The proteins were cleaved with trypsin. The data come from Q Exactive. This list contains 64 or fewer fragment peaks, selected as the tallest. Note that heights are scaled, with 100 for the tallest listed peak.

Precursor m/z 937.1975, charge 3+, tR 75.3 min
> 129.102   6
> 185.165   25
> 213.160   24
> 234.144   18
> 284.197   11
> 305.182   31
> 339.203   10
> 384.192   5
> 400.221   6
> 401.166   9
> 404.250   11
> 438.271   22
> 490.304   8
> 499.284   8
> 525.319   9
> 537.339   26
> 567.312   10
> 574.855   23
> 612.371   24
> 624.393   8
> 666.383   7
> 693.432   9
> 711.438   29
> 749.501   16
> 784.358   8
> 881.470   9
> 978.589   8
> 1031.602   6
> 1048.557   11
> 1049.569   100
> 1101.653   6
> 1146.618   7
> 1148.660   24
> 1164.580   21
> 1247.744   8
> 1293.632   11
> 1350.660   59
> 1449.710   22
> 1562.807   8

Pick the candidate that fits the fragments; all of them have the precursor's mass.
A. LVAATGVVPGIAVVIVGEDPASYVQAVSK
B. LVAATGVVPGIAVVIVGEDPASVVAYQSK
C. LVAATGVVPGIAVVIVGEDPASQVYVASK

C - LVAATGVVPGIAVVIVGEDPASQVYVASK.

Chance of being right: 99%
Labelled peaks: y2 = 234.14, y3 = 305.18, y4 = 404.25, y5 = 567.31, y6 = 666.38, y8 = 881.47, y10 = 1049.57, y11 = 1164.58, y12 = 1293.63, y13 = 1350.66, y14 = 1449.71, y15 = 1562.81, b2 = 213.16, b3 = 284.20, b7 = 612.37, b8 = 711.44, b11 = 978.59, y1-H2O = 129.10, b5-H2O = 438.27, b8-H2O = 693.43, a2 = 185.17, int(PGIA) = 339.20, int(VGED) = 401.17, int(PGIAVV) = 537.34